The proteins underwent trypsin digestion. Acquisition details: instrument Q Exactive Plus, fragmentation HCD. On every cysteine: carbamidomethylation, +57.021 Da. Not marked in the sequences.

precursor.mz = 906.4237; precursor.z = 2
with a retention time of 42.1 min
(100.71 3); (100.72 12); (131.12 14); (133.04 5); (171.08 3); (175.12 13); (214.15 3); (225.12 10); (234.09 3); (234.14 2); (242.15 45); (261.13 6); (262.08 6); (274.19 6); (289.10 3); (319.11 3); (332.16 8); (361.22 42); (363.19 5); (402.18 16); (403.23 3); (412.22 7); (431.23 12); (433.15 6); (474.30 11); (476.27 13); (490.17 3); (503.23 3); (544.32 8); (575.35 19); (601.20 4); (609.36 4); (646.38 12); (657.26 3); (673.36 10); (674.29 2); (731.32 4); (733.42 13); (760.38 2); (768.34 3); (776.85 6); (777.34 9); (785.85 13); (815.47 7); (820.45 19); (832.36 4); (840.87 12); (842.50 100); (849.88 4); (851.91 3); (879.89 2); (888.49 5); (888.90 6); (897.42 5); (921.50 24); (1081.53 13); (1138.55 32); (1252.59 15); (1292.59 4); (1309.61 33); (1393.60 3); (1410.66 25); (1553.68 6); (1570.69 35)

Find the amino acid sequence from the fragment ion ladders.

The precursor, m/z 906.4237 with charge state 2+, has neutral mass 1810.833 Da.

y series, C-terminal end first, starting from the mass of water plus a proton (19.018):
y1 175.12: +156.10 = R
y2 274.19: +99.07 = V
y3 361.22: +87.03 = S
y4 474.30: +113.08 = L/I
y5 575.35: +101.05 = T
y6 646.38: +71.03 = A
y7 733.42: +87.04 = S
y8 820.45: +87.03 = S
y9 921.50: +101.05 = T
y10 1081.53: +160.03 = C(+57.02)
y11 1138.55: +57.02 = G
y12 1252.59: +114.04 = N
y13 1309.61: +57.02 = G
y14 1410.66: +101.05 = T
y15 1570.69: +160.03 = C(+57.02)
Interval from the last y ion to the full peptide (MH+): 241.15 = a gap, perhaps L/I + Q

b series, read from the N-terminus, starting from a proton (1.007):
b2 242.15: +241.14 = a gap, perhaps L/I + Q
b3 402.18: +160.03 = C(+57.02)
b4 503.23: +101.05 = T
b6 674.29: +171.06 = a gap, perhaps G + N
b7 731.32: +57.03 = G

Together the steps give <gap 241.14>CTGNGCTSSATLSVR, with each open stretch written as its mass. I and L are not distinguished.

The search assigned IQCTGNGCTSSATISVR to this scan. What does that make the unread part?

241.14 Da is IQ, whose residues add up to 241.143.
Its calculated mass is 1810.830 Da, and the precursor gives 1810.833.

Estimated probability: 0.99
Assignments: 175.12 = y1 | 274.19 = y2 | 361.22 = y3 | 474.30 = y4 | 575.35 = y5 | 646.38 = y6 | 733.42 = y7 | 820.45 = y8 | 921.50 = y9 | 1081.53 = y10 | 1138.55 = y11 | 1252.59 = y12 | 1309.61 = y13 | 1410.66 = y14 | 1570.69 = y15 | 785.85 = y15²⁺ | 849.88 = y16²⁺ | 242.15 = b2 | 402.18 = b3 | 503.23 = b4 | 674.29 = b6 | 731.32 = b7 | 1292.59 = y13-NH3 | 1553.68 = y15-NH3 | 776.85 = y15-H2O²⁺ | 777.34 = y15-NH3²⁺ | 840.87 = y16-H2O²⁺ | 225.12 = b2-NH3 | 657.26 = b6-NH3 | 214.15 = a2 | 897.42 = precursor-H2O²⁺ | 234.09 = int CT-CO | 262.08 = int CT | 289.10 = int QC | 319.11 = int CTG | 433.15 = int CTGN | 133.04 = Imm-C(cam)